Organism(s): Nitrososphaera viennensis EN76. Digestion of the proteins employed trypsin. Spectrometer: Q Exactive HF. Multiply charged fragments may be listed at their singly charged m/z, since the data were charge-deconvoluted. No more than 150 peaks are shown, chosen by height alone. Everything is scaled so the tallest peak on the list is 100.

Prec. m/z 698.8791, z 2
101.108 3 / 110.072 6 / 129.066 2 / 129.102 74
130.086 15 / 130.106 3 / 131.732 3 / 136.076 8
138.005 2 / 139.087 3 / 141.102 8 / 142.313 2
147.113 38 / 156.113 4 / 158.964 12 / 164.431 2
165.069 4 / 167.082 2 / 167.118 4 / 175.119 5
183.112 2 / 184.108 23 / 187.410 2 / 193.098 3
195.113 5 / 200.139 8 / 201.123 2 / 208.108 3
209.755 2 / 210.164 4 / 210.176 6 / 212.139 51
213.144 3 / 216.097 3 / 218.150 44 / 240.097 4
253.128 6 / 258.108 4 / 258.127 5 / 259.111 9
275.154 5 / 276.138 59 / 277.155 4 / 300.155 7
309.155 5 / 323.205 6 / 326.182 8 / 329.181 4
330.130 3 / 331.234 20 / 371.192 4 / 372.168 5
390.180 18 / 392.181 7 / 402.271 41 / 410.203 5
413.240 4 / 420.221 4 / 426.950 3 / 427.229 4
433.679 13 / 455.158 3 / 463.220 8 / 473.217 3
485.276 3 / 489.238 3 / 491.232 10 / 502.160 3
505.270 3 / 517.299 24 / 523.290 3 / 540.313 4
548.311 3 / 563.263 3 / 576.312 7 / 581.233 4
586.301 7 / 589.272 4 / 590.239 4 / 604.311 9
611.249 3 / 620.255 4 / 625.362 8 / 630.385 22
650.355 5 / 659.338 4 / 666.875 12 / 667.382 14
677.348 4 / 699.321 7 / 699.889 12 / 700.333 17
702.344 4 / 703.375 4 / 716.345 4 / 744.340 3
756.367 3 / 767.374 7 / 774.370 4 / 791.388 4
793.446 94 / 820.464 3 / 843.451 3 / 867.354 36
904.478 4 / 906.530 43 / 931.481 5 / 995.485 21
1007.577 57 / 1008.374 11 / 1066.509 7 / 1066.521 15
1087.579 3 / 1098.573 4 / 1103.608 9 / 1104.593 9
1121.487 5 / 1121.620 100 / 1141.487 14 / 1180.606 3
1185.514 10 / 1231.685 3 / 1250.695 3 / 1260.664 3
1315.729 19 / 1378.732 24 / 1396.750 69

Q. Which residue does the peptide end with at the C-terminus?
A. K, that is, lysine.

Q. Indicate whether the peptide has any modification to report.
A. Affirmative: oxidation on M1.

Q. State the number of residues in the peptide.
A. A total of 12 residues.

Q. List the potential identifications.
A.
1. M(+15.99)KNTIYLDALAK, 0.99

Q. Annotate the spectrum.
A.
101.11	imm K
129.10	y1-H2O
130.09	y1-NH3
130.11	y1-H2O iso1
136.08	imm Y
147.11	y1
200.14	y2-H2O
201.12	y2-NH3
212.14	b2-CH4SO
213.14	b2-CH4SO iso1
216.10	internal NT
218.15	y2
258.13	b2-H2O
259.11	b2-NH3
276.14	b2
277.16	internal IY
300.16	internal LDA
326.18	b3-CH4SO
329.18	internal NTI
331.23	y3
371.19	internal DALA
372.17	b3-H2O
390.18	b3
392.18	internal YLD
402.27	y4
413.24	internal LDAL
427.23	b4-CH4SO
463.22	internal YLDA
473.22	b4-H2O
489.24	b8-H2O++
491.23	b4
517.30	y5
540.31	b5-CH4SO
586.30	b5-H2O
604.31	b5
625.36	y11++
630.39	y6
666.88	prec-CH4SO++
667.38	prec-CH4SO++ iso1
703.38	b6-CH4SO
767.37	b6
793.45	y7
906.53	y8
995.49	b8
1007.58	y9
1066.52	b9
1103.61	y10-H2O
1104.59	y10-NH3
1121.62	y10
1396.75	prec

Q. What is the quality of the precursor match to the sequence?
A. The expected m/z is 698.8789, making the error +0.3 ppm.